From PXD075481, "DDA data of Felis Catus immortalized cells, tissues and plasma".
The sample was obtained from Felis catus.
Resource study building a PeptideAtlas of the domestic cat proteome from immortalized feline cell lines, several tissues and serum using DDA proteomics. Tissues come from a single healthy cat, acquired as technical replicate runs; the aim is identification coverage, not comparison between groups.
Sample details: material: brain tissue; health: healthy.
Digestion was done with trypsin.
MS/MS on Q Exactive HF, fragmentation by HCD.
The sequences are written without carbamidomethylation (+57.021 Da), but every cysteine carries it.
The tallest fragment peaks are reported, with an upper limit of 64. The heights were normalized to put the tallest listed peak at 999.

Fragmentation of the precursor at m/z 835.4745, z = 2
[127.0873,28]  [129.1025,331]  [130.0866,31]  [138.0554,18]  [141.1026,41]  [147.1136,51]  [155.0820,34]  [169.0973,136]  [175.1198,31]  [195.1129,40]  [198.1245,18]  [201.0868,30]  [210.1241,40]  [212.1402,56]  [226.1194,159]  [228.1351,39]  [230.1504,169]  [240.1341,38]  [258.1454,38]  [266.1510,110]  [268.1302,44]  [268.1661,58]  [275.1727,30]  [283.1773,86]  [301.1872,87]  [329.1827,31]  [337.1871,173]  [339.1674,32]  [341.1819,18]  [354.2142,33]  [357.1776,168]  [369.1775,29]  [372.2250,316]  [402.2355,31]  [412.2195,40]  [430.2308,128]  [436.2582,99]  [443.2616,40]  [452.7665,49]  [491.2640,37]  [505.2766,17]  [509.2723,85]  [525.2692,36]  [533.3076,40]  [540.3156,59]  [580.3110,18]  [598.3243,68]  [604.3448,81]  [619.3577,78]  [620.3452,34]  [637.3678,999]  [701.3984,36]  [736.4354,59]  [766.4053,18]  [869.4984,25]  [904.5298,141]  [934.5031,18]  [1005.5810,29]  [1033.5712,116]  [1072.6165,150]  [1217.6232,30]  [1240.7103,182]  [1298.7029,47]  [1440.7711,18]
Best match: TKAEPAPAPAVPPAPQK
Posterior probability: 99%
Other contenders: none found
PTMs: none
Calculated mass: 1668.9199 Da
Precursor mass error: +8.7 ppm
Source protein: Myosin light polypeptide 6 (MYL6B, A0ABI7ZUQ2)
Measured neutral mass: 1668.934 Da
Annotation:
129.1025	y1-H2O
130.0866	y1-NH3
141.1026	PA-CO internal
147.1136	y1
169.0973	PA internal
195.1129	PP internal
198.1245	PQ-CO internal
201.0868	AE internal
212.1402	b2-H2O
226.1194	PQ internal
230.1504	b2
240.1341	APA internal
258.1454	y2-NH3
266.1510	PAP internal
268.1661	PAV internal
275.1727	y2
283.1773	b3-H2O
301.1872	b3
329.1827	KAE internal
337.1871	PAPA internal
354.2142	y3-H2O
369.1775	AEPA internal
372.2250	y3
402.2355	a4
412.2195	b4-H2O
430.2308	b4
436.2582	PAPAV internal
443.2616	y4
452.7665	y9^2
491.2640	PPAPQ internal
505.2766	PAPAPA internal
509.2723	b5-H2O
533.3076	PAPAVP internal
540.3156	y5
580.3110	b6-H2O
598.3243	b6
620.3452	y6-NH3
637.3678	y6
736.4354	y7
766.4053	b8
904.5298	y9
934.5031	b10
1005.5810	a11
1033.5712	b11
1072.6165	y11
1240.7103	y13
1298.7029	b14